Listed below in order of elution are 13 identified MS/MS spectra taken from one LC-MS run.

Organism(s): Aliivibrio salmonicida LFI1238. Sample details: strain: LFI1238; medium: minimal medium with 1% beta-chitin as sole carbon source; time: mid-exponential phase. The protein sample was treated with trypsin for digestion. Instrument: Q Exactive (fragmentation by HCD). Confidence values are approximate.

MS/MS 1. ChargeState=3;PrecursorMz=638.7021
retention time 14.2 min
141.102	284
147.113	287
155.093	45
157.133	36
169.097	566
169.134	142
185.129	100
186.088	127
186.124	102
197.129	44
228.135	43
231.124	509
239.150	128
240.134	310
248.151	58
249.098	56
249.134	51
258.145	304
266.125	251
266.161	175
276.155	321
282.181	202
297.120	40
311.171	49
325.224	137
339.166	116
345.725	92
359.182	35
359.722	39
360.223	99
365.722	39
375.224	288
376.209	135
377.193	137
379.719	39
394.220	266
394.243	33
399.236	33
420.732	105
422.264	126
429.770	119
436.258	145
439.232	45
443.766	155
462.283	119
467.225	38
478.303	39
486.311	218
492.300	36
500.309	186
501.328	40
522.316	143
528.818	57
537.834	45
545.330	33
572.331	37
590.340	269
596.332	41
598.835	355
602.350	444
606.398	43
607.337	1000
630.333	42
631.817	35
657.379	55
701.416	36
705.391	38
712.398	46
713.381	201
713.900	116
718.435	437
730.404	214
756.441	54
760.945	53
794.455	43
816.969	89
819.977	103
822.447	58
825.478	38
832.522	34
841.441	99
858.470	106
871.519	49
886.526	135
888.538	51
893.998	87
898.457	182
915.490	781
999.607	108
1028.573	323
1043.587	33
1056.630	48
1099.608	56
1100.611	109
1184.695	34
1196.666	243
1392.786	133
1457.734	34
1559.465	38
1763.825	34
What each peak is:
147.113 → y1
276.155 → y2
375.224 → y3
545.330 → y5
602.350 → y6
730.404 → y7
858.470 → y8
915.490 → y9
1028.573 → y10
1099.608 → y11
1196.666 → y12
598.835 → y12²⁺
1392.786 → y14
760.945 → y15²⁺
266.161 → b2
394.220 → b3
522.316 → b4
718.435 → b6
359.722 → b6²⁺
886.526 → b8
443.766 → b8²⁺
999.607 → b9
500.309 → b9²⁺
1056.630 → b10
528.818 → b10²⁺
1184.695 → b11
713.900 → b14²⁺
819.977 → b16²⁺
258.145 → y2-H2O
712.398 → y7-H2O
713.381 → y7-NH3
841.441 → y8-NH3
420.732 → y8-H2O²⁺
898.457 → y9-NH3
248.151 → b2-H2O
249.134 → b2-NH3
376.209 → b3-H2O
377.193 → b3-NH3
701.416 → b6-NH3
705.391 → b14-NH3²⁺
141.102 → internal-PA-CO
157.133 → internal-AL-CO
169.097 → internal-PA
169.134 → internal-PV-CO
185.129 → internal-AL
186.088 → internal-GQ
197.129 → internal-PV
228.135 → internal-GGI
266.125 → internal-HQ
282.181 → internal-PAL
325.224 → internal-KPV
478.303 → internal-PVPAL
First choice: KHQKPVPALGQQGGIVEK (99%)

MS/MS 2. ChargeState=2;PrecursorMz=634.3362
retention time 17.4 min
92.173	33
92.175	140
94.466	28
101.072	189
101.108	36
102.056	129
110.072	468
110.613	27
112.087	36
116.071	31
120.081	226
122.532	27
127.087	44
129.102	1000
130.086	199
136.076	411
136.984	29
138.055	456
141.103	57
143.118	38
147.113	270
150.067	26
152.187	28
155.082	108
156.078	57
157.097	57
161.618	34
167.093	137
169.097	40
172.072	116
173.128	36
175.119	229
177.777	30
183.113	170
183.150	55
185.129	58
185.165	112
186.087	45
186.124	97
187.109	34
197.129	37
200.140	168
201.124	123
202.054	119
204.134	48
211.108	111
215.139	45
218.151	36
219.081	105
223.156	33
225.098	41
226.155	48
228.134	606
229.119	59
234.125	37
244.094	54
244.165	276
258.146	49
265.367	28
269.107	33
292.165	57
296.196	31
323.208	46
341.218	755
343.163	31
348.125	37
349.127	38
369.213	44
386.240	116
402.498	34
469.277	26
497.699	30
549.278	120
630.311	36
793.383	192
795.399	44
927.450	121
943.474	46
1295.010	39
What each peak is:
147.113 → y1
244.165 → y2
228.134 → b2
341.218 → b3
927.450 → b9
129.102 → y1-H2O
130.086 → y1-NH3
226.155 → y2-H2O
795.399 → y8-NH3
211.108 → b2-NH3
323.208 → b3-H2O
200.140 → a2
343.163 → internal-NID
101.072 → imm Q
101.108 → imm K
First choice: LNIDQNAGTPPK (90%)

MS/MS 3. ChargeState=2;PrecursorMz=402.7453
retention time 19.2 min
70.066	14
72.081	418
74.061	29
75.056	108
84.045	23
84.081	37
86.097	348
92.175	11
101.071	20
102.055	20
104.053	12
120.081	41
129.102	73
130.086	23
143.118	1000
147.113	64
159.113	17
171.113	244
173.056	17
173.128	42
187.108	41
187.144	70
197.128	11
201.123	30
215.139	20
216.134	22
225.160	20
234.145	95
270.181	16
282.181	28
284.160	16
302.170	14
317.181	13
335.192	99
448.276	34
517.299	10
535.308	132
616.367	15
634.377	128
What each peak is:
147.113 → y1
234.145 → y2
335.192 → y3
448.276 → y4
535.308 → y5
634.377 → y6
171.113 → b2
270.181 → b3
129.102 → y1-H2O
130.086 → y1-NH3
216.134 → y2-H2O
317.181 → y3-H2O
517.299 → y5-H2O
616.367 → y6-H2O
143.118 → a2
159.113 → internal-VS-CO
173.128 → internal-SL-CO
187.108 → internal-VS
187.144 → internal-LT-CO
197.128 → internal-LT-H2O
201.123 → internal-SL
215.139 → internal-LT
284.160 → internal-SLT-H2O
302.170 → internal-SLT
72.081 → imm V
74.061 → imm T
84.081 → imm K-NH3
86.097 → imm L/I
First choice: GIVSLTSK (99%)

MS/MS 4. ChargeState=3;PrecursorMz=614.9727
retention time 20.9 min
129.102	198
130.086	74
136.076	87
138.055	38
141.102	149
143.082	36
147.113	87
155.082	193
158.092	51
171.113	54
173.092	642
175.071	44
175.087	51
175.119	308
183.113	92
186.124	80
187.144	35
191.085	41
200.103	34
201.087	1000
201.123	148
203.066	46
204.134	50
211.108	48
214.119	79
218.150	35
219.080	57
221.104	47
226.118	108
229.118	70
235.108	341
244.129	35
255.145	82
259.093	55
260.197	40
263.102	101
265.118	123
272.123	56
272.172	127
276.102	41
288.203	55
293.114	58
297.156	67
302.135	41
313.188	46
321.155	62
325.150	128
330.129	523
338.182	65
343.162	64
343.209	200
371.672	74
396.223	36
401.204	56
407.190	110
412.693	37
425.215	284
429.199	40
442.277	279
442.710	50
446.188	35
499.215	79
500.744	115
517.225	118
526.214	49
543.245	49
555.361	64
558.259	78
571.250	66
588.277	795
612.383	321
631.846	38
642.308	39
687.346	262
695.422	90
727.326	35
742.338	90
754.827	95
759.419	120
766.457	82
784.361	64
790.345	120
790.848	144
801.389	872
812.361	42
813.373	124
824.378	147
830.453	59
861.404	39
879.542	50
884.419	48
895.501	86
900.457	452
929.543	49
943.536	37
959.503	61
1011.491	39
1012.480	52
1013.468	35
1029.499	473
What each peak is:
175.119 → y1
272.172 → y2
343.209 → y3
442.277 → y4
555.361 → y5
612.383 → y6
759.419 → y7
830.453 → y8
959.503 → y9
203.066 → b2
446.188 → b4
517.225 → b5
742.338 → b7
371.672 → b7²⁺
813.373 → b8
407.190 → b8²⁺
884.419 → b9
442.710 → b9²⁺
158.092 → y1-NH3
255.145 → y2-NH3
695.422 → y7-CH4SO
766.457 → y8-CH4SO
895.501 → y9-CH4SO
499.215 → b5-H2O
175.071 → a2
First choice: DSDKAPQAAEAM(ox)GLVAPR (99%)

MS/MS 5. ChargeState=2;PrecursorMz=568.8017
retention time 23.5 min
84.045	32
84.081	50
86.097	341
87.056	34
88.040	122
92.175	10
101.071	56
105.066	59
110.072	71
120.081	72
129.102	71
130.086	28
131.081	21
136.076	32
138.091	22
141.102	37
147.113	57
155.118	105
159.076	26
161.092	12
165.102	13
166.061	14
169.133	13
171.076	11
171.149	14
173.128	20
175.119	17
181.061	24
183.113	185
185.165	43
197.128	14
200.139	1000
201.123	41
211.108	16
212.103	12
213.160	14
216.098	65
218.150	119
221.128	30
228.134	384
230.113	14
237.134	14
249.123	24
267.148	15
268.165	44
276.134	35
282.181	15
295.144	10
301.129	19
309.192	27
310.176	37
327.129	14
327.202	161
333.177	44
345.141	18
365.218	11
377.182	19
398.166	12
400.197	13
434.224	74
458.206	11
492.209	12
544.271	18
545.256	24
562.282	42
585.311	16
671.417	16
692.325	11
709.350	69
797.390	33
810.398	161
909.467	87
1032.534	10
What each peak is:
147.113 → y1
218.150 → y2
333.177 → y3
434.224 → y4
562.282 → y5
709.350 → y6
810.398 → y7
909.467 → y8
228.134 → b2
327.202 → b3
129.102 → y1-H2O
130.086 → y1-NH3
201.123 → y2-NH3
544.271 → y5-H2O
545.256 → y5-NH3
692.325 → y6-NH3
211.108 → b2-NH3
309.192 → b3-H2O
310.176 → b3-NH3
87.056 → a1
200.139 → a2
185.165 → internal-LV-CO
212.103 → internal-QT-H2O
213.160 → internal-LV
221.128 → internal-TF-CO
230.113 → internal-QT
249.123 → internal-TF
276.134 → internal-FQ
327.129 → internal-QTD-H2O
345.141 → internal-QTD
377.182 → internal-TFQ
492.209 → internal-FQTD
84.045 → imm Q-NH3
84.081 → imm K-NH3
86.097 → imm L/I
88.040 → imm D
101.071 → imm Q
120.081 → imm F
First choice: NLVTFQTDAK (99%)

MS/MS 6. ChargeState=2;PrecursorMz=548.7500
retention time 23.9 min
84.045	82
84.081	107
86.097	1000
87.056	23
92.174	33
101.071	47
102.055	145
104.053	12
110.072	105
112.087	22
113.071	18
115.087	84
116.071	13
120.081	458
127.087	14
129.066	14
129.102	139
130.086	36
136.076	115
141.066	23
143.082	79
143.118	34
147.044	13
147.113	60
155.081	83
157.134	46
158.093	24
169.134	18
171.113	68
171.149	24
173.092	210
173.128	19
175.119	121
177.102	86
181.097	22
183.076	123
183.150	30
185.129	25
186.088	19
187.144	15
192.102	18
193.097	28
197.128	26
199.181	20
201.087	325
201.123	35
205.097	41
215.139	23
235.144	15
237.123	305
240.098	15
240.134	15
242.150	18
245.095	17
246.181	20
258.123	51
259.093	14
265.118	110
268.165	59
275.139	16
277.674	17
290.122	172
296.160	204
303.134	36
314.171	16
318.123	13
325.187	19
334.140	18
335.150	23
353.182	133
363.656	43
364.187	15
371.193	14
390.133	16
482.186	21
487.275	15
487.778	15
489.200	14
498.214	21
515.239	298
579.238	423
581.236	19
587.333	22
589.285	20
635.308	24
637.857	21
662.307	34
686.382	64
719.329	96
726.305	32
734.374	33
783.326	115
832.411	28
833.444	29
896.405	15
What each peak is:
175.119 → y1
335.150 → y2
482.186 → y3
579.238 → y4
290.122 → y4²⁺
726.305 → y5
363.656 → y5²⁺
783.326 → y6
896.405 → y7
201.087 → b2
314.171 → b3
371.193 → b4
158.093 → y1-NH3
318.123 → y2-NH3
515.239 → y4-CH4SO
258.123 → y4-CH4SO²⁺
662.307 → y5-CH4SO
719.329 → y6-CH4SO
832.411 → y7-CH4SO
183.076 → b2-H2O
296.160 → b3-H2O
353.182 → b4-H2O
102.055 → a1
173.092 → a2
143.118 → internal-LG-CO
157.134 → internal-AL-CO
171.113 → internal-LG
177.102 → internal-GF-CO
185.129 → internal-AL
205.097 → internal-GF
242.150 → internal-ALG
245.095 → internal-PM(ox)
84.045 → imm E-H2O
86.097 → imm L/I
104.053 → imm M
112.087 → imm R-NH3
120.081 → imm F
First choice: EALGFPM(ox)C(cam)R (99%)

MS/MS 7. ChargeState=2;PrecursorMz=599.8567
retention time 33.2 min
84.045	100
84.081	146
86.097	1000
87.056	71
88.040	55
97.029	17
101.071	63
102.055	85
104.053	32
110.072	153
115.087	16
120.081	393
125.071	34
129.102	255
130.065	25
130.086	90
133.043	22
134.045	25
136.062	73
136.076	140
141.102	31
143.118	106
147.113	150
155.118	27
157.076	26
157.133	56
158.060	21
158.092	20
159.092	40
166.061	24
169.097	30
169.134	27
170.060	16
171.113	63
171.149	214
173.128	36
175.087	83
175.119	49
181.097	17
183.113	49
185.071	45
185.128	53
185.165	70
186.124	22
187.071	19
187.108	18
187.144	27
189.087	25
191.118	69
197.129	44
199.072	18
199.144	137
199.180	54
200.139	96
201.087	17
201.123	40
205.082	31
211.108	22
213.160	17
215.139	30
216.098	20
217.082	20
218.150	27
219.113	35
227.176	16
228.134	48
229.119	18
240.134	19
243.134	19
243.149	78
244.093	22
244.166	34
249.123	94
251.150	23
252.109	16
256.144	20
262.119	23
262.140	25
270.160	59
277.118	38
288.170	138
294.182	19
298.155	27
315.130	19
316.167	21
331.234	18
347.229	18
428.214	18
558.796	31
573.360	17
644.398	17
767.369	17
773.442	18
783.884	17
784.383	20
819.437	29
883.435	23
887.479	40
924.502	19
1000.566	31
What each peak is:
147.113 → y1
218.150 → y2
331.234 → y3
573.360 → y5
644.398 → y6
773.442 → y7
887.479 → y8
1000.566 → y9
199.144 → b2
129.102 → y1-H2O
130.086 → y1-NH3
200.139 → y2-H2O
201.123 → y2-NH3
171.149 → a2
315.130 → internal-NEA
428.214 → internal-INEA
84.045 → imm E-H2O
84.081 → imm K-NH3
86.097 → imm L/I
87.056 → imm N
102.055 → imm E
First choice: VVINEAIELAK (99%)

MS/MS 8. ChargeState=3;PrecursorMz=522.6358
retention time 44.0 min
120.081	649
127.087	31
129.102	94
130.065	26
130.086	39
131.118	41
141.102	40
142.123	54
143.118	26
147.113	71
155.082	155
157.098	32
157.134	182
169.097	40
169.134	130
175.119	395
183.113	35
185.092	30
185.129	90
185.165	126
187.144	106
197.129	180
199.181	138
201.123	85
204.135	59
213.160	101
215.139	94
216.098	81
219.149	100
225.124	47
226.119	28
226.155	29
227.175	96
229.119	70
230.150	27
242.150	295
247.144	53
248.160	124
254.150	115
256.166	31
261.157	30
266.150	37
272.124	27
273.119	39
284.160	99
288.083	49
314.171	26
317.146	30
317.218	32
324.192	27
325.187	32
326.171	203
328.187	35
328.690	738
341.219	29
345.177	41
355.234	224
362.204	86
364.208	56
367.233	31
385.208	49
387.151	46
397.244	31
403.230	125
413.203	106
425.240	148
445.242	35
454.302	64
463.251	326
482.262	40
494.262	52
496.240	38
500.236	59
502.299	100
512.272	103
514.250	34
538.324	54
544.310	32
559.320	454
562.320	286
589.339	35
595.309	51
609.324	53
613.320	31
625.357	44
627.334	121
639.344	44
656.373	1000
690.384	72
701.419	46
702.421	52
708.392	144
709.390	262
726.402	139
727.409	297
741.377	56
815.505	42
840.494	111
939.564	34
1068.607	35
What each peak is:
175.119 → y1
403.230 → y3
502.299 → y4
559.320 → y5
656.373 → y6
328.690 → y6²⁺
727.409 → y7
364.208 → y7²⁺
840.494 → y8
939.564 → y9
1068.607 → y10
215.139 → b2
627.334 → b6
726.402 → b7
273.119 → y2-NH3
639.344 → y6-NH3
197.129 → b2-H2O
284.160 → b3-H2O
609.324 → b6-H2O
708.392 → b7-H2O
187.144 → a2
127.087 → internal-PG-CO
129.102 → internal-GV-CO
141.102 → internal-AP-CO
155.082 → internal-PG
157.098 → internal-GV
157.134 → internal-IA-CO
169.097 → internal-AP
185.092 → internal-SP
185.129 → internal-IA
185.165 → internal-VI-CO
201.123 → internal-VE-CO
213.160 → internal-VI
226.119 → internal-APG
229.119 → internal-VE
254.150 → internal-PGV
325.187 → internal-APGV
326.171 → internal-PVE
328.187 → internal-VEV
367.233 → internal-PGVI
385.208 → internal-TSPV
413.203 → internal-SPVE
425.240 → internal-PVEV
482.262 → internal-PGVID
538.324 → internal-PVEVI
First choice: LTSPVEVIAPGVIDR (99%)
Likely interfering peptide: IQLVGDDLFVTNTK (3+, m/z 521.62): y1 147.113, b2 242.150, y2 248.160, b3 355.234, y3 362.204, b4 454.302, y4 463.251, y5 562.320, y6 709.390, b7 741.377

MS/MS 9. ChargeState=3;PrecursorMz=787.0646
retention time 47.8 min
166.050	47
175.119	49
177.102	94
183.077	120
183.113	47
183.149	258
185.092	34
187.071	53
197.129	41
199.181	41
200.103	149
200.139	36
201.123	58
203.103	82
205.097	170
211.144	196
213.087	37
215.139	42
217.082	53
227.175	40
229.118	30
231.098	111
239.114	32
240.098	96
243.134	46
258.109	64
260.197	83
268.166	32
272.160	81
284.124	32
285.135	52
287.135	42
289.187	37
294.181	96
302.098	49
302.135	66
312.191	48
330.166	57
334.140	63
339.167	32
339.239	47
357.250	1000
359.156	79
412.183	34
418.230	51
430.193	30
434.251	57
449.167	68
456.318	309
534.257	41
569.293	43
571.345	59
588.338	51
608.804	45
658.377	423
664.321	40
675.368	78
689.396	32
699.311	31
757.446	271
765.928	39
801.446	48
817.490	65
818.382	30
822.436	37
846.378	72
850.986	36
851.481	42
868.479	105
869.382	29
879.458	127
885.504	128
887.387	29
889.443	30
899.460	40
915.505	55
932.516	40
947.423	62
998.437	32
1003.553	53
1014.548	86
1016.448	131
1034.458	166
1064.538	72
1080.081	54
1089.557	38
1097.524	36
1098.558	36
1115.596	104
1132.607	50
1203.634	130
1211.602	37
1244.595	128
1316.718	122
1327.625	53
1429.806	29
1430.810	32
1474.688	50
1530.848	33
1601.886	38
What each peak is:
260.197 → y2
357.250 → y3
456.318 → y4
571.345 → y5
658.377 → y6
757.446 → y7
885.504 → y8
1014.548 → y9
1115.596 → y10
205.097 → b2
334.140 → b3
449.167 → b4
846.378 → b7
947.423 → b8
1034.458 → b9
1244.595 → b11
1474.688 → b13
339.239 → y3-H2O
868.479 → y8-NH3
434.251 → y8-H2O²⁺
1098.558 → y10-NH3
1016.448 → b9-H2O
1327.625 → b12-H2O
664.321 → b12-H2O²⁺
177.102 → a2
818.382 → a7
183.149 → internal-PL-CO
185.092 → internal-SP
187.071 → internal-GE
197.129 → internal-VP
201.123 → internal-DL-CO
203.103 → internal-TE-CO
211.144 → internal-PL
213.087 → internal-TE-H2O
215.139 → internal-LT
229.118 → internal-DL
231.098 → internal-TE
239.114 → internal-HT
240.098 → internal-EQ-H2O
258.109 → internal-EQ
284.124 → internal-VSD-H2O
285.135 → internal-FH
294.181 → internal-PLT-H2O
302.098 → internal-GED
302.135 → internal-VSD
312.191 → internal-PLT
359.156 → internal-TEQ
430.193 → internal-QVSD
569.293 → internal-PLTEQ
First choice: FGEDLFHTSPLTEQVSDVPLK (99%)

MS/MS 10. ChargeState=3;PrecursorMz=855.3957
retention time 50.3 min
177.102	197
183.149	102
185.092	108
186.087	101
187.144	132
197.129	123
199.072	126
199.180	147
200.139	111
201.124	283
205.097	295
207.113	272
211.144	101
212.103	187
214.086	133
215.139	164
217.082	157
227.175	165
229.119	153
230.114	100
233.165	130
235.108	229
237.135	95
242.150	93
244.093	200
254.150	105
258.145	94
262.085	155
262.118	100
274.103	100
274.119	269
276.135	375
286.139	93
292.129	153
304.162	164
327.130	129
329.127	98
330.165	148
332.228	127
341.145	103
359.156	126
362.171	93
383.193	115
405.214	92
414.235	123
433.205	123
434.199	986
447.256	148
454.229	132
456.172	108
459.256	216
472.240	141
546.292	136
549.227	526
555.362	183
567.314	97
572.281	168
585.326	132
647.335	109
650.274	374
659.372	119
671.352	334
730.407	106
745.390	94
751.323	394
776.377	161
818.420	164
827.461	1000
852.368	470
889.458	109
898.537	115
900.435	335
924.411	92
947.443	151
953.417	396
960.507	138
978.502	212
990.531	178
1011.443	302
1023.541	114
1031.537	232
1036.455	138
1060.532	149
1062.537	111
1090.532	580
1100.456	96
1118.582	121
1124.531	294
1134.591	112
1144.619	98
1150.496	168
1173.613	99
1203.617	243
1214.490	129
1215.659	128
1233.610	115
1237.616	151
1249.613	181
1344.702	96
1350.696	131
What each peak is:
304.162 → y2
433.205 → y3
546.292 → y4
659.372 → y5
730.407 → y6
827.461 → y7
414.235 → y7²⁺
990.531 → y8
1118.582 → y9
1233.610 → y10
First choice: FM(ox)GESEFTIDSADQYPAILEER (90%)

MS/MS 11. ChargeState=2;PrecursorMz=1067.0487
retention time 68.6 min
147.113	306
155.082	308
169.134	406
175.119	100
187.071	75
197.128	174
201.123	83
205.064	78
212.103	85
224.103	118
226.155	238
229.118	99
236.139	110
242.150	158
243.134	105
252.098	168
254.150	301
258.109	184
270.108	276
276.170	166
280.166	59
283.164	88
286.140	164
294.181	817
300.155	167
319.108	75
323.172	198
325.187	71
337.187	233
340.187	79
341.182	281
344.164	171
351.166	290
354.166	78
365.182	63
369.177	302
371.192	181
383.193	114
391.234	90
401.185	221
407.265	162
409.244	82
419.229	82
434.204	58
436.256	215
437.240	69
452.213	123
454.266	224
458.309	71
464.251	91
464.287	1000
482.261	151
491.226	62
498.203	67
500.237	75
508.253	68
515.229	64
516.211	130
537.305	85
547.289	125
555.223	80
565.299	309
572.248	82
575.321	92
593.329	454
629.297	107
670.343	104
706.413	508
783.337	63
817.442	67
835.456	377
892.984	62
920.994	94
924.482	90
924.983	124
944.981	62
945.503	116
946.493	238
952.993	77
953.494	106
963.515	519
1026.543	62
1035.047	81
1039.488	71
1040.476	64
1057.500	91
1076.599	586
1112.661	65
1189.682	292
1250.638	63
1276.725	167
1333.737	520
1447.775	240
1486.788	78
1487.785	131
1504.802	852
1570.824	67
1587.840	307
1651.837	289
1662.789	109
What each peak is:
147.113 → y1
294.181 → y2
407.265 → y3
464.287 → y4
593.329 → y5
706.413 → y6
835.456 → y7
963.515 → y8
1076.599 → y9
1189.682 → y10
1276.725 → y11
1333.737 → y12
1447.775 → y13
1504.802 → y14
1651.837 → y15
924.482 → y17²⁺
952.993 → y18²⁺
229.118 → b2
286.140 → b3
383.193 → b4
482.261 → b5
629.297 → b6
1057.500 → b11
276.170 → y2-H2O
575.321 → y5-H2O
817.442 → y7-H2O
945.503 → y8-H2O
946.493 → y8-NH3
1486.788 → y14-H2O
1487.785 → y14-NH3
1587.840 → y15-CH4SO
920.994 → y18-CH4SO²⁺
365.182 → b4-H2O
464.251 → b5-H2O
565.299 → b6-CH4SO
783.337 → b8-NH3
1039.488 → b11-H2O
1040.476 → b11-NH3
201.123 → a2
454.266 → a5
1035.047 → precursor-CH4SO²⁺
155.082 → internal-GP
169.134 → internal-PV-CO
187.071 → internal-EG
197.128 → internal-PV
205.064 → internal-M(ox)G
242.150 → internal-IQ
243.134 → internal-EL
254.150 → internal-GPV
258.109 → internal-QE
270.108 → internal-DGP
300.155 → internal-LEG
319.108 → internal-M(ox)GN
344.164 → internal-PVM(ox)
369.177 → internal-DGPV
371.192 → internal-IQE
401.185 → internal-GPVM(ox)
500.237 → internal-QELE
515.229 → internal-PVM(ox)GN
572.248 → internal-PVM(ox)GNG
924.983 → y17²⁺ isotope
953.494 → y18²⁺ isotope
First choice: LDGPVM(ox)GNGSIIQELEGLFK (99%)

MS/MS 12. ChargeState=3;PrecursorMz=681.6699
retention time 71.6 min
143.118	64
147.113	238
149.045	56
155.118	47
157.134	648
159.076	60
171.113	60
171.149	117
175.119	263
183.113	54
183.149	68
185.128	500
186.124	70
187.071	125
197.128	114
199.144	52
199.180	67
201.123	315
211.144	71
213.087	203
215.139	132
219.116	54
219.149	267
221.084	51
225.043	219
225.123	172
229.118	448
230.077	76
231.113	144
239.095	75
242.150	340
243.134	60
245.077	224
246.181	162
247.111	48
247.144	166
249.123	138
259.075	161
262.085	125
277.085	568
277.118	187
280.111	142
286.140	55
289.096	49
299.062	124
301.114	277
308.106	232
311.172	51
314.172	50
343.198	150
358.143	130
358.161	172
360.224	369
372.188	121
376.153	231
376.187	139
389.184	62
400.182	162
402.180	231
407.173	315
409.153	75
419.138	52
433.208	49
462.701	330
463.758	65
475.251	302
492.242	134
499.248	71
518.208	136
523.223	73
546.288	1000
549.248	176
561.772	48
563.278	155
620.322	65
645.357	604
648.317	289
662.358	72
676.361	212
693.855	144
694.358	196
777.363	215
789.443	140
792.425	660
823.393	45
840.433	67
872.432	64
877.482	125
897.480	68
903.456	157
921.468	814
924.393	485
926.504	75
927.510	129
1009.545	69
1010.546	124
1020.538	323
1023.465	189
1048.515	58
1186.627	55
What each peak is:
147.113 → y1
246.181 → y2
360.224 → y3
475.251 → y4
546.288 → y5
645.357 → y6
792.425 → y7
921.468 → y8
1020.538 → y9
242.150 → b2
402.180 → b3
549.248 → b4
648.317 → b5
777.363 → b6
924.393 → b7
1023.465 → b8
343.198 → y3-NH3
903.456 → y8-H2O
225.123 → b2-NH3
620.322 → a5
286.140 → internal-VAD
301.114 → internal-ADN
358.143 → internal-VEM(ox)-H2O
376.153 → internal-VEM(ox)
376.187 → internal-FVE
400.182 → internal-VADN
407.173 → internal-C(cam)FV
433.208 → internal-FVAD
523.223 → internal-FVEM(ox)
First choice: LQC(cam)FVEM(ox)VVEFVADNVK (99%)
Likely interfering peptide: ALLDEIAELM(ox)HILASTER (3+, m/z 681.03): y1 175.119, b2 185.128, y4 492.242, y5 563.278, y6 676.361, y7 789.443, y8 926.504, y10 1186.627

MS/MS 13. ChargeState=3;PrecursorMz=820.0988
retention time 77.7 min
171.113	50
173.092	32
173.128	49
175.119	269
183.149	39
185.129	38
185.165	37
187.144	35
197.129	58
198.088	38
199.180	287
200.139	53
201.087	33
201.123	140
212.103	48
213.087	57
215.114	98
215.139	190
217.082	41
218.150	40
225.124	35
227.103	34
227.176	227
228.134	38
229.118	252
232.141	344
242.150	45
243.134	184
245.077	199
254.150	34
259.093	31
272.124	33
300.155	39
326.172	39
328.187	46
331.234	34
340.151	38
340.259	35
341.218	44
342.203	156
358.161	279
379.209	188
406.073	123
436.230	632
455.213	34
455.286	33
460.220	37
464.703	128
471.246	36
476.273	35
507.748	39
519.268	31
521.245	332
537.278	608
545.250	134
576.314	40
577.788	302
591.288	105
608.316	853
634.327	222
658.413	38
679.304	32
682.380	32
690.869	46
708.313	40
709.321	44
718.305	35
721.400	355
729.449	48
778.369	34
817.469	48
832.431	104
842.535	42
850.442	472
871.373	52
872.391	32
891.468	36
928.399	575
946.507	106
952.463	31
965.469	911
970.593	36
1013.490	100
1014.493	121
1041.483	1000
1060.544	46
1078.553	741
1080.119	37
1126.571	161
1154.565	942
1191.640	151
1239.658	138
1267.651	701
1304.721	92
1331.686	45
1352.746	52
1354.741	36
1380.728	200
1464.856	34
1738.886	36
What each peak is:
175.119 → y1
232.141 → y2
379.209 → y3
436.230 → y4
537.278 → y5
608.316 → y6
721.400 → y7
850.442 → y8
965.469 → y9
1078.553 → y10
1191.640 → y11
1304.721 → y12
545.250 → b4
708.313 → b5
871.373 → b6
928.399 → b7
464.703 → b7²⁺
1041.483 → b8
521.245 → b8²⁺
1154.565 → b9
577.788 → b9²⁺
1267.651 → b10
634.327 → b10²⁺
1380.728 → b11
690.869 → b11²⁺
215.114 → y2-NH3
519.268 → y5-H2O
591.288 → y6-NH3
832.431 → y8-H2O
1060.544 → y10-H2O
1013.490 → a8
1126.571 → a9
1239.658 → a10
1352.746 → a11
171.113 → internal-GL
173.092 → internal-AT
185.129 → internal-IA
199.180 → internal-LL-CO
201.123 → internal-LD-CO
215.139 → internal-EI-CO
217.082 → internal-DE-CO
225.124 → internal-EI-H2O
227.176 → internal-LL
229.118 → internal-LD
243.134 → internal-EI
245.077 → internal-DE
340.151 → internal-LDE-H2O
340.259 → internal-LLL
342.203 → internal-ILD
358.161 → internal-LDE
455.286 → internal-LILD
471.246 → internal-ILDE
1014.493 → a8 isotope
First choice: RLC(cam)DYYGLLLILDEIATGFGR (99%)